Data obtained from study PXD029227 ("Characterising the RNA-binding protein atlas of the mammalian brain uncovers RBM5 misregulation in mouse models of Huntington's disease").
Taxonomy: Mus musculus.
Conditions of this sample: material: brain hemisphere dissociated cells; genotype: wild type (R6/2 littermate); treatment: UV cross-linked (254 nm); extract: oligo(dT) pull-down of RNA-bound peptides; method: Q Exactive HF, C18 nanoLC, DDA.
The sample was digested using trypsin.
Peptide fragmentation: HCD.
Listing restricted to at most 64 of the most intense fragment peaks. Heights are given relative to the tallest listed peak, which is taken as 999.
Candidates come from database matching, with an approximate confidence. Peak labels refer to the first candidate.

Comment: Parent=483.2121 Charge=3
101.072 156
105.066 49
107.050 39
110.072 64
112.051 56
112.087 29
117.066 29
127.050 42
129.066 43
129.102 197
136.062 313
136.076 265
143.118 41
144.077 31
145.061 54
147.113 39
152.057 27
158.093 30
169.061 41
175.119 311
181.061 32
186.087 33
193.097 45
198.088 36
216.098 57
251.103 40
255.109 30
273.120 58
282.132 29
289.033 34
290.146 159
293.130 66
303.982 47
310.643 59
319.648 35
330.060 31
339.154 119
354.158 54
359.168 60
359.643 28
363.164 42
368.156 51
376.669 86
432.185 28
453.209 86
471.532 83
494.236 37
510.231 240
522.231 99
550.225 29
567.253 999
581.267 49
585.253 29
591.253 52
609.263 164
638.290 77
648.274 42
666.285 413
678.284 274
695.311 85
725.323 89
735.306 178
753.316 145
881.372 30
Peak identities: y1 +R = 175.119, y2 +D = 290.146, y3 +Y = 453.209, y4 +G = 510.231, y5 +G = 567.253, y6 +Q = 695.311, b3 +SRD = 359.168, b4 +Y = 522.231, b5 +S = 609.263, b6 +G = 666.285, b7 +S = 753.316, b8 +Q = 881.372, y1-NH3 = 158.093, y2-NH3 = 273.120, y5-NH3 = 550.225, y6-NH3 = 678.284, y6-H2O^2 = 339.154, b5-H2O = 591.253, b6-H2O = 648.274, b7-H2O = 735.306, b7-H2O^2 = 368.156, b8-H2O^2 = 432.185, a4 = 494.236, a5 = 581.267, a6 = 638.290, a7 = 725.323, int. SG-CO = 117.066, int. SG-H2O = 127.050, int. SG = 145.061, int. QG = 186.087, int. SQ-H2O = 198.088, int. SQ = 216.098, int. YS = 251.103, Imm-Q = 101.072, Imm-R-NH3 = 112.087, Imm-Y = 136.076
Leading candidate: SRDYSGSQGGYDR
Reliability: very strong
Other contenders: -
Theoretical neutral mass: 1446.6124 Da | Backbone bonds with an ion: 10 of 12 | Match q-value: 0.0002 | Protein: RNA-binding protein 3 (Rbm3, O89086) | Position in protein: 129-141 | Species: Mus musculus | Precursor neutral mass: 1446.614 Da | Residues the ladder does not order: S1-D3